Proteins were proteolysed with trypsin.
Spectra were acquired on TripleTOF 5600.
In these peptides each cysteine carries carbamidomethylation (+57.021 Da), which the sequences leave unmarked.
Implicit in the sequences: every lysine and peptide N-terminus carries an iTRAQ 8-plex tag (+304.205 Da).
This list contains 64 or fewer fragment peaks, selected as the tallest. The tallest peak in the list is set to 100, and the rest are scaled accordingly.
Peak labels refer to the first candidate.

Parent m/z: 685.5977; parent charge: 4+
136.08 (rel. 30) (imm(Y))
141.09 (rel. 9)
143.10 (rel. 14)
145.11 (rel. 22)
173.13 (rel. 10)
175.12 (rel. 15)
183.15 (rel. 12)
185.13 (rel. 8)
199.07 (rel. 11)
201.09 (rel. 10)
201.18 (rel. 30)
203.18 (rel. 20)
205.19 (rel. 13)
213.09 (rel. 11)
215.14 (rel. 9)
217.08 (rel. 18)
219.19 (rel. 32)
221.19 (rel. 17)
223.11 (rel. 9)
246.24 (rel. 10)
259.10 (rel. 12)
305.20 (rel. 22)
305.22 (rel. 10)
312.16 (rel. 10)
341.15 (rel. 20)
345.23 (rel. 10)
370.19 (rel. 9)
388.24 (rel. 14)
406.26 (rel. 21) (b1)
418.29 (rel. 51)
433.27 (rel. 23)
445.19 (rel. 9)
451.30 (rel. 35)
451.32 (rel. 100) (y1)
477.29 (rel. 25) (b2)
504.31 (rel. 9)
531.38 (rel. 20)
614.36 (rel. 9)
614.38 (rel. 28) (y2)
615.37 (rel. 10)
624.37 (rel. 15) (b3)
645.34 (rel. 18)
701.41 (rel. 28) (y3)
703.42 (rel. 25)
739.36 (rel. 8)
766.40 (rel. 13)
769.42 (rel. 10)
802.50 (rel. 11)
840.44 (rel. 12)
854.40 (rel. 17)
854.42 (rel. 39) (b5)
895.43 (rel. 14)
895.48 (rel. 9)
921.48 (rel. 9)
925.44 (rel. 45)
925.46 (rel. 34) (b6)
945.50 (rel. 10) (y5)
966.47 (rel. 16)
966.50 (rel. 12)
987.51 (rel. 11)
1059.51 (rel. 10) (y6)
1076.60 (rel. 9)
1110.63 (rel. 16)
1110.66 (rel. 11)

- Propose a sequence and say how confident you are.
  * TAFDDAIAELDTLNEDSYK (0.99)